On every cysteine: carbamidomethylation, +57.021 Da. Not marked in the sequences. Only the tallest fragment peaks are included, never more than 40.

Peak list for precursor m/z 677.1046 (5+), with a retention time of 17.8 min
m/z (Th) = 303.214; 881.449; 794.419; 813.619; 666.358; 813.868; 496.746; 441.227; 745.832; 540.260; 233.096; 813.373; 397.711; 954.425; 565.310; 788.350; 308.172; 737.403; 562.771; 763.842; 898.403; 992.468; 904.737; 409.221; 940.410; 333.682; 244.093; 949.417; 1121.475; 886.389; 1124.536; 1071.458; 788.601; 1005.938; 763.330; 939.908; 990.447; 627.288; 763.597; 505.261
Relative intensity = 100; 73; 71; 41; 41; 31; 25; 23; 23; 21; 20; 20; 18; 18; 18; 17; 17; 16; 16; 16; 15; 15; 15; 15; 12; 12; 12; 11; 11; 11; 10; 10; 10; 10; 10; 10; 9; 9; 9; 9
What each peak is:
m/z 303.21: y2+ +KR
m/z 565.31: y4+ +FD
m/z 666.36: y5+ +T
m/z 333.68: y5++
m/z 794.42: y7+ +GA
m/z 397.71: y7++
m/z 881.45: y8+ +S
m/z 441.23: y8++
m/z 505.26: y9++ +Q
m/z 1124.54: y10+ +D
m/z 562.77: y10++
m/z 627.29: y11++ +E
m/z 954.43: y17++
m/z 233.10: b2+ +MT
m/z 540.26: b5+ +VAH
m/z 496.75: y9-NH3++
m/z 244.09: int. DQ
m/z 308.17: int. VAH
m/z 409.22: int. TVAH
Likeliest peptide: MTVAHMWFDNQIHEADTTEDQSGATFDKR (0.90)
PTMs: none
Elemental formula: C144H213N41O50S2
Theoretical neutral mass: 3380.4826 Da
Precursor error: +1.2 ppm
Backbone bonds with an ion: 11 of 28
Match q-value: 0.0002
Organism: Mus musculus
Precursor neutral mass: 3380.487 Da
Residues the ladder does not order: M1-T2, V3-H5, M6-I12, H13-T18, G23-A24, F26-D27, K28-R29

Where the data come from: Sample source (organism): Mus musculus. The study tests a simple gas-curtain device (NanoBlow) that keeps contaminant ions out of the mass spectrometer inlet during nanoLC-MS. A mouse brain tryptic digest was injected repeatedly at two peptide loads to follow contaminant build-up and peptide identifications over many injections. Conditions of this sample: material: brain tryptic digest; dose: 500 ng peptide injected. Protein cleavage by trypsin. Acquired on Q Exactive with HCD.